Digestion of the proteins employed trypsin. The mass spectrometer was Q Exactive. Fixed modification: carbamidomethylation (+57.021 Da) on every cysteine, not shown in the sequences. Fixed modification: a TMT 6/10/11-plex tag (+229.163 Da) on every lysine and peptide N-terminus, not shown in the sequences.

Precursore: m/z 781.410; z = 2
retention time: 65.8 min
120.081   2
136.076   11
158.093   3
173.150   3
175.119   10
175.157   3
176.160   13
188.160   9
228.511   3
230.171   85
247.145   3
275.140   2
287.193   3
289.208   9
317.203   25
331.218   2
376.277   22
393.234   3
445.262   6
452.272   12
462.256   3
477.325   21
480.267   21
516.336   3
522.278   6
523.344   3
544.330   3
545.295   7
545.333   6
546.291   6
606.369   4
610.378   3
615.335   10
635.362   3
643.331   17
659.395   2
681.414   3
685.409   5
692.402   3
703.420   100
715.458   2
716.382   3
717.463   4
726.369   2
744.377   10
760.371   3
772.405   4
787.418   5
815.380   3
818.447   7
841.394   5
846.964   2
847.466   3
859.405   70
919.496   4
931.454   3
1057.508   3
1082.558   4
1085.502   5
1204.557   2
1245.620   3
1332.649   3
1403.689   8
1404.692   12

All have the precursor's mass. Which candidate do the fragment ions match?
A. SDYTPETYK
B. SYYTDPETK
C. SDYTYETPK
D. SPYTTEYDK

Candidate B, SYYTDPETK.

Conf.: 99%
Identified fragments: imm Y at 136.076, cleaved tag at 230.171, a(1) at 289.208, b(1) at 317.203, y(1) at 376.277, a(2) at 452.272, b(2)-H2O at 462.256, y(2) at 477.325, b(2) at 480.267, y(3) at 606.369, a(3) at 615.335, b(3) at 643.331, y(4)-H2O at 685.409, y(4) at 703.420, a(4) at 716.382, b(4)-H2O at 726.369, b(4) at 744.377, parent-H2O 2+ at 772.405, y(5) at 818.447, b(5)-H2O at 841.394, b(5) at 859.405, y(6) at 919.496, a(7) at 1057.508, y(7) at 1082.558, b(7) at 1085.502, y(8) at 1245.620